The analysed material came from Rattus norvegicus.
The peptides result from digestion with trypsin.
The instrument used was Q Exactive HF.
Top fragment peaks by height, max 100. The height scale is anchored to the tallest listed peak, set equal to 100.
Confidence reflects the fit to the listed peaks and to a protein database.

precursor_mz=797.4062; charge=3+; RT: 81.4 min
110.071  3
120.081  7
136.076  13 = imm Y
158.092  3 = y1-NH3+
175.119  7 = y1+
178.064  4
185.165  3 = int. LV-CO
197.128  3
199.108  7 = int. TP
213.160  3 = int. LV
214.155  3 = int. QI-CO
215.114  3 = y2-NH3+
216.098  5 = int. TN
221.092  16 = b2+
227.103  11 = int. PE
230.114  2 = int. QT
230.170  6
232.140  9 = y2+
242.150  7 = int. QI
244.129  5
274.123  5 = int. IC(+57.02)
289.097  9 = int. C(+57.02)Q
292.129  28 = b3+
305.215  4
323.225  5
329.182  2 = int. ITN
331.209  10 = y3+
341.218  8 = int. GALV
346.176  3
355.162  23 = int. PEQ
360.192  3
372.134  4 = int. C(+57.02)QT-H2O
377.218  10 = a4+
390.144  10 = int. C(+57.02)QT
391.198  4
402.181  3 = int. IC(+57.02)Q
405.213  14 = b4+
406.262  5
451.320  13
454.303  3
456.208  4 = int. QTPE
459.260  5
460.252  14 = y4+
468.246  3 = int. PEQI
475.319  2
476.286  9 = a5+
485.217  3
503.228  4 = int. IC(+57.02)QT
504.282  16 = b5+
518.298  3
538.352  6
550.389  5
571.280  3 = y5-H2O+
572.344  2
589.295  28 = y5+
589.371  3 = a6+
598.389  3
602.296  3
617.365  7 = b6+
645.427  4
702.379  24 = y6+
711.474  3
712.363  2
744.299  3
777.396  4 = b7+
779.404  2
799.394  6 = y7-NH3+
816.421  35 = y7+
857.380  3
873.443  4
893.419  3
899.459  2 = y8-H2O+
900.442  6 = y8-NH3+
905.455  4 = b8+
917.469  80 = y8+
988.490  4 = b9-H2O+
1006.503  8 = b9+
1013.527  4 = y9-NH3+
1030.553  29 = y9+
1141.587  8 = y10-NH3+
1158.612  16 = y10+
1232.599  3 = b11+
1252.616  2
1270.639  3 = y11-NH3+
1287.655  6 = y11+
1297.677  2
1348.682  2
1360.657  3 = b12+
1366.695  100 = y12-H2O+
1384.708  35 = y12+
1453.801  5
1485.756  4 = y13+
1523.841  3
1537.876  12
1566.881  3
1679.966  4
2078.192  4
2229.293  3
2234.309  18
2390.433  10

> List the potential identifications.
YGALVIC(+57.02)QTPEQITNLEEVGR
Chance of being right: 99%

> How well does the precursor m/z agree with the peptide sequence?
Expected m/z 797.4055; deviation +0.8 ppm.

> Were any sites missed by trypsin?
No missed sites.

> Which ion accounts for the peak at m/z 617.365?
At m/z 617.365 the ion is b6+, which denotes the first 6 residues (YGALVI), charge 1+.

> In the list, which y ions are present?
y1, y2, y3, y4, y5, y6, y7, y8, y9, y10, y11, y12 and y13.